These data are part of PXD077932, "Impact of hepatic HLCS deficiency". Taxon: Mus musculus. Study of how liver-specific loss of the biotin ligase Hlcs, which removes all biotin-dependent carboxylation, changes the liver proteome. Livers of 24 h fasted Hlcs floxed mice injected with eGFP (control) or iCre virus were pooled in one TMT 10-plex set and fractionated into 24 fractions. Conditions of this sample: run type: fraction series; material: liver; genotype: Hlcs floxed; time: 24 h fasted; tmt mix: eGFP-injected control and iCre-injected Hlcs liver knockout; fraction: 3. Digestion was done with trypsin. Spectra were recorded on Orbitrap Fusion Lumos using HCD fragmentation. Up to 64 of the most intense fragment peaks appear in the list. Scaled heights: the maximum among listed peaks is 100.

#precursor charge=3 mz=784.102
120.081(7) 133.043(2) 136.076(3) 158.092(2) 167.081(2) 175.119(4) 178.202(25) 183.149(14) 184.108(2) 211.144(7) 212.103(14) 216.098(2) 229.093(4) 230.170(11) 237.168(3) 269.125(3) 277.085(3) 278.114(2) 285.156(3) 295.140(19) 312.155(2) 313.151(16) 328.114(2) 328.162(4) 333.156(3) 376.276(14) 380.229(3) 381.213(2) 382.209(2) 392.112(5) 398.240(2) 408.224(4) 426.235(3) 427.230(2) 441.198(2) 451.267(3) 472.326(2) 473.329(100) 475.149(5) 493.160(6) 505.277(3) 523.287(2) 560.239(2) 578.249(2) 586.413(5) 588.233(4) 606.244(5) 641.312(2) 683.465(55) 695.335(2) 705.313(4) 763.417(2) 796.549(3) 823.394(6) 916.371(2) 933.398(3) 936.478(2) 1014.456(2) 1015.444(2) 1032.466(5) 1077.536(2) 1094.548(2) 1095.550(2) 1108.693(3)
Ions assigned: 376.28 [y(1) +K(tmt)], 473.33 [y(2) +P], 237.17 [y(2)++], 586.41 [y(3) +L], 683.47 [y(4) +P], 796.55 [y(5) +L], 1108.69 [y(8) +PNT], 277.09 [b(2) +M(ox)E], 392.11 [b(3) +D], 493.16 [b(4) +T], 606.24 [b(5) +L], 705.31 [b(6) +V], 933.40 [b(8) +NN], 1032.47 [b(9) +V], 328.11 [b(3)-CH4SO], 475.15 [b(4)-H2O], 588.23 [b(5)-H2O], 641.31 [b(6)-CH4SO], 916.37 [b(8)-NH3], 1014.46 [b(9)-H2O], 1015.44 [b(9)-NH3], 578.25 [a(5)], 183.15 [int. PL-CO], 184.11 [int. PN-CO], 211.14 [int. PL], 212.10 [int. PN], 216.10 [int. NT], 229.09 [int. NN], 295.14 [int. PNT-H2O], 313.15 [int. PNT], 328.16 [int. VNN], 426.24 [int. LPNT], 427.23 [int. VNNV], 523.29 [int. PLPNT], 230.17 [intact tag]
Match: M(ox)EDTLVNNVPLPNTLPLPK(tmt) (0.99)
Chemical formula: C102[13C]4H177N24[15N]O32S | Calculated mass: 2349.2817 Da | Intensity explained: 77% | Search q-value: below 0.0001 | Protein's organism: Mus musculus | Measured neutral mass: 2349.284 Da | Residues whose order the peaks leave open: M1-E2, P10-L11, P12-T14